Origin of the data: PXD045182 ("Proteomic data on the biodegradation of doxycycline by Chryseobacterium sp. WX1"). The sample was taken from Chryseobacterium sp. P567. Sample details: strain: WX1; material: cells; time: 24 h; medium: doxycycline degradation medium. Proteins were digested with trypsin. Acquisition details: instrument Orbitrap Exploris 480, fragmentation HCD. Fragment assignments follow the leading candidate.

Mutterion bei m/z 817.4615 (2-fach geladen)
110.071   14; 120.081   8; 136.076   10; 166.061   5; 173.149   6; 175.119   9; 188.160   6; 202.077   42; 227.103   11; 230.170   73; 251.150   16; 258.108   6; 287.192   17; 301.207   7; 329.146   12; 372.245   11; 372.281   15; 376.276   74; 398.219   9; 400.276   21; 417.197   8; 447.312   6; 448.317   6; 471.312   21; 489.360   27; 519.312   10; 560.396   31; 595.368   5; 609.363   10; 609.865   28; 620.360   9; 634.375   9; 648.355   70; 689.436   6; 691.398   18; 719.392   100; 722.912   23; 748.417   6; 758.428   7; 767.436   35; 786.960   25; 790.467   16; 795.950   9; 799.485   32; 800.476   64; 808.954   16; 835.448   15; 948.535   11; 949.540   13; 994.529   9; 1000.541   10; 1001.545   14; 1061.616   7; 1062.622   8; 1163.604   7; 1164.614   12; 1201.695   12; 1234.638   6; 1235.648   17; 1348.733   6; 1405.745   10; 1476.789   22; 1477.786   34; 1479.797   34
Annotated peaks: y(4) (417.197); y(10) (1000.541); y(11) (1163.604); y(12) (1234.638); b(1) (287.192); b(2) (400.276); b(3) (471.312); b(4) (634.375); b(5) (691.398); b(6) (748.417); b(7) (835.448); b(8) (948.535); b(9) (1061.616); b(10)^2 (609.363); a(2) (372.281); Y immonium (136.076); whole tag (230.170); b(8) M+1 (949.540); b(9) M+1 (1062.622)
Shortlist:
  [TMT6plex]-GLAYGGSLIRPEAT (confidence 99%)
Elemental formula: C70[13C]4H121N18[15N]O22; Bonds covered: 10 of 13; Observed mass: 1632.908 Da